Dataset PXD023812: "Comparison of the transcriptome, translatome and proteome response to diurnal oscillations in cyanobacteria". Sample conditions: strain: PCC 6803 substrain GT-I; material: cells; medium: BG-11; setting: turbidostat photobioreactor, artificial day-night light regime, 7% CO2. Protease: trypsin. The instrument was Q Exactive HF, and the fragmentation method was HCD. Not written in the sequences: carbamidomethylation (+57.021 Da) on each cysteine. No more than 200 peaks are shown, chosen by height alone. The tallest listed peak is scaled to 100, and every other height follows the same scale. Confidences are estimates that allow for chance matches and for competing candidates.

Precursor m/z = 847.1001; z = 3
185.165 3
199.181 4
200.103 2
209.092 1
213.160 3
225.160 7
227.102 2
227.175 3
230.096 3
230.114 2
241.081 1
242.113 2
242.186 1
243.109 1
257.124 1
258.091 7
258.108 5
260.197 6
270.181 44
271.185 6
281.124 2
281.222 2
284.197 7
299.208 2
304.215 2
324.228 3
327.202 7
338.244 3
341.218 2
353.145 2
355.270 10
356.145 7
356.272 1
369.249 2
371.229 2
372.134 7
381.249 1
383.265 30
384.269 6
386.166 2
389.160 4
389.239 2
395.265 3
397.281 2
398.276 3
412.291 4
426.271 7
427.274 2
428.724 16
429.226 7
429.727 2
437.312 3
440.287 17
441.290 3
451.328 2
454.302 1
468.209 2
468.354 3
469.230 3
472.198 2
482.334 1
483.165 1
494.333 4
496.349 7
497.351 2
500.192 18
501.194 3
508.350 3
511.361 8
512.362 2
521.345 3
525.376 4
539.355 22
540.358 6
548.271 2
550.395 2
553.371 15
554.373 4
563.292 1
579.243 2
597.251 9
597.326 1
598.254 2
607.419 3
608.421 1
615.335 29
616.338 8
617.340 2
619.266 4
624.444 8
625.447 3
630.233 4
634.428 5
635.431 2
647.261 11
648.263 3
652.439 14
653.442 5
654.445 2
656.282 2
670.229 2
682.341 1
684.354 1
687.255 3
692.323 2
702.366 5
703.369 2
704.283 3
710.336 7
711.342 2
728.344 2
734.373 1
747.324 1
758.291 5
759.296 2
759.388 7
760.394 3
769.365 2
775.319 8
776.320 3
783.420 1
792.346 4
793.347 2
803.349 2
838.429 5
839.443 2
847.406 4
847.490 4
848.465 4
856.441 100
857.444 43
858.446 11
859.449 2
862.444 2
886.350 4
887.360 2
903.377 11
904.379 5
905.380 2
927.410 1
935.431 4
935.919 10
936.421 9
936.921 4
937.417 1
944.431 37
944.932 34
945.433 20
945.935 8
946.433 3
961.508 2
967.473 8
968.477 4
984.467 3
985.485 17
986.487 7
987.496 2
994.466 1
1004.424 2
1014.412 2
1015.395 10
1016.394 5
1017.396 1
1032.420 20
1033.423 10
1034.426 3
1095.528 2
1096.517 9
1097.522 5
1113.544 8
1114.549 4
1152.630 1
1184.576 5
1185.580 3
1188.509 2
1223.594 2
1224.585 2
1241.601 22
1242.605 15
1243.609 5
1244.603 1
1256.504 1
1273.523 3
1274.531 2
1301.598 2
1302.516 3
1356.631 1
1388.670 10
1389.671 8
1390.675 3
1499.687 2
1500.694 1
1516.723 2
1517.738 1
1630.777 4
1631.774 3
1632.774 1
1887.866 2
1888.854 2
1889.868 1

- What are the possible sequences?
  1) GLVIIGVPCNQFGAQEPGSPEEIK (99%)

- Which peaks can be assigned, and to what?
  260.197 (y2); 389.239 (y3); 615.335 (y5); 702.366 (y6); 759.388 (y7); 856.441 (y8); 428.724 (y8++); 985.485 (y9); 1113.544 (y10); 1184.576 (y11); 1241.601 (y12); 1388.670 (y13); 1516.723 (y14); 1630.777 (y15); 1887.866 (y17); 944.431 (y17++); 270.181 (b3); 383.265 (b4); 496.349 (b5); 553.371 (b6); 652.439 (b7); 371.229 (y3-H2O); 597.326 (y5-H2O); 684.354 (y6-H2O); 838.429 (y8-H2O); 967.473 (y9-H2O); 1095.528 (y10-H2O); 1096.517 (y10-NH3); 548.271 (y10-H2O++); 1223.594 (y12-H2O); 935.431 (y17-H2O++); 935.919 (y17-NH3++); 634.428 (b7-H2O); 242.186 (a3); 355.270 (a4); 468.354 (a5); 525.376 (a6); 624.444 (a7); 185.165 (internal-LV-CO); 199.181 (internal-II-CO); 200.103 (internal-AQ); 209.092 (internal-EP-H2O); 213.160 (internal-LV); 227.102 (internal-EP); 227.175 (internal-II); 230.096 (internal-PC-CO); 230.114 (internal-QE-CO); 242.113 (internal-PGS); 243.109 (internal-NQ); 257.124 (internal-GAQ); 258.091 (internal-PC); 258.108 (internal-QE); 284.197 (internal-IIG); 356.145 (internal-PEE); 372.134 (internal-PCN); 386.166 (internal-GAQE); 468.209 (internal-PGSPE); 469.230 (internal-PEEI); 500.192 (internal-PCNQ); 597.251 (internal-PGSPEE); 647.261 (internal-PCNQF); 704.283 (internal-PCNQFG); 271.185 (b3 isotope); 356.272 (a4 isotope); 384.269 (b4 isotope); 429.226 (y8++ isotope); 429.727 (y8++ 2nd isotope); 497.351 (b5 isotope); 501.194 (internal-PCNQ isotope); 554.373 (b6 isotope); 598.254 (internal-PGSPEE isotope); 616.338 (y5 isotope); 617.340 (y5 2nd isotope); 625.447 (a7 isotope); 635.431 (b7-H2O isotope); 648.263 (internal-PCNQF isotope); 653.442 (b7 isotope); 654.445 (b7 2nd isotope); 703.369 (y6 isotope); 760.394 (y7 isotope); 857.444 (y8 isotope); 858.446 (y8 2nd isotope); 859.449 (y8 3rd isotope); 936.421 (y17-NH3++ isotope); 936.921 (y17-NH3++ 2nd isotope); 937.417 (y17-NH3++ 3rd isotope); 944.932 (y17++ isotope); 945.433 (y17++ 2nd isotope); 945.935 (y17++ 3rd isotope); 968.477 (y9-H2O isotope); 986.487 (y9 isotope); 987.496 (y9 2nd isotope); 1097.522 (y10-NH3 isotope); 1114.549 (y10 isotope); 1185.580 (y11 isotope); 1242.605 (y12 isotope); 1243.609 (y12 2nd isotope); 1244.603 (y12 3rd isotope); 1389.671 (y13 isotope); 1390.675 (y13 2nd isotope); 1517.738 (y14 isotope); 1631.774 (y15 isotope); 1632.774 (y15 2nd isotope); 1888.854 (y17 isotope); 1889.868 (y17 2nd isotope)

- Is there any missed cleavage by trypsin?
  It has none.

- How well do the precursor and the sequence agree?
  With a calculated m/z of 847.1002, the error comes to -0.1 ppm.

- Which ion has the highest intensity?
  At m/z 856.441 the ion is y8, which denotes the last 8 residues (PGSPEEIK), charge 1+.